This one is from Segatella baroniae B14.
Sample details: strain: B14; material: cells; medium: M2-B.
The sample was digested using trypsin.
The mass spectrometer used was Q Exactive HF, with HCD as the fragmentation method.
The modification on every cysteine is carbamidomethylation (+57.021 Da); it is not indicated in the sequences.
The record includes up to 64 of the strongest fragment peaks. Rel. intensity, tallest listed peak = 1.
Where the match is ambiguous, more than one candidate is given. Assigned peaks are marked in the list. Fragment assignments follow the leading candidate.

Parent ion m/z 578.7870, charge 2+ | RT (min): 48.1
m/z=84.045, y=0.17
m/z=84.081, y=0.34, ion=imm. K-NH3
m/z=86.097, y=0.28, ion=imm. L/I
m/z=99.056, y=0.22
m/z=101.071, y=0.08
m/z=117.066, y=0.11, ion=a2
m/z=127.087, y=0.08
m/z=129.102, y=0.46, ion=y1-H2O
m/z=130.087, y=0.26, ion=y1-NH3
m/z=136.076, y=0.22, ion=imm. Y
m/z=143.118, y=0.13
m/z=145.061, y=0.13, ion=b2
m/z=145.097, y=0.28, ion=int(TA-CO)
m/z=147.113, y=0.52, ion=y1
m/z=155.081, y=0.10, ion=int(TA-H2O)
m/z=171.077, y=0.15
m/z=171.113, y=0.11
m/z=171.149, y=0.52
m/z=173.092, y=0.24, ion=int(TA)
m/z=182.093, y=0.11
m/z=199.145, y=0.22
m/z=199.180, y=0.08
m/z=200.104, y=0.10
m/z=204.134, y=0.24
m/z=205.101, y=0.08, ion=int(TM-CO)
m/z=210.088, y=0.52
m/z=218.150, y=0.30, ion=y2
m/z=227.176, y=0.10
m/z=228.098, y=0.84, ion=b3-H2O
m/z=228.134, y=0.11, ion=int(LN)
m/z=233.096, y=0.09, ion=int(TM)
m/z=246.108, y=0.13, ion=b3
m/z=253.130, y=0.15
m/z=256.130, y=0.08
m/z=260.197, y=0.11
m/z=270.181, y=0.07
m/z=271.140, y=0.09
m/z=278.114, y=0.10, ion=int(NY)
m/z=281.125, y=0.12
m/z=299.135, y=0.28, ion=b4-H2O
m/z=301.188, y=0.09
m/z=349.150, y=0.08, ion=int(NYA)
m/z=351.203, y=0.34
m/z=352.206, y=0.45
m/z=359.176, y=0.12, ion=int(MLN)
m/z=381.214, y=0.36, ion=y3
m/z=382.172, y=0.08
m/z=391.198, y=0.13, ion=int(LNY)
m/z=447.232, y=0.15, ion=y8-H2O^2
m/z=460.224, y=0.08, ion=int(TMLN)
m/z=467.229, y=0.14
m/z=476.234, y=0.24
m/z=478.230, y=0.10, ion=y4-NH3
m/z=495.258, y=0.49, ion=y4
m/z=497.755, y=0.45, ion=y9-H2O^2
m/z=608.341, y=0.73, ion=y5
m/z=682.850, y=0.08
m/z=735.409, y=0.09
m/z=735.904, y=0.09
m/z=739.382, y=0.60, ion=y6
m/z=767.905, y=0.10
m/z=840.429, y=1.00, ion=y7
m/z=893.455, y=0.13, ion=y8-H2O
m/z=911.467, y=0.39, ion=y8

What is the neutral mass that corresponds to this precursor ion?
1155.559 Da, which is the difference m/z − 1.00728 multiplied by 2.

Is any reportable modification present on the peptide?
No.

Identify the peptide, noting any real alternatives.
GSTATMLNYAK, 99%

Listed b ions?
b2 and b3.

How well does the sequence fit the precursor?
theoretical_mz=578.7870; error=0.0 ppm.

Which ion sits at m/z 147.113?
mz=147.113; ion=y1; description=the last residue (K), charge 1+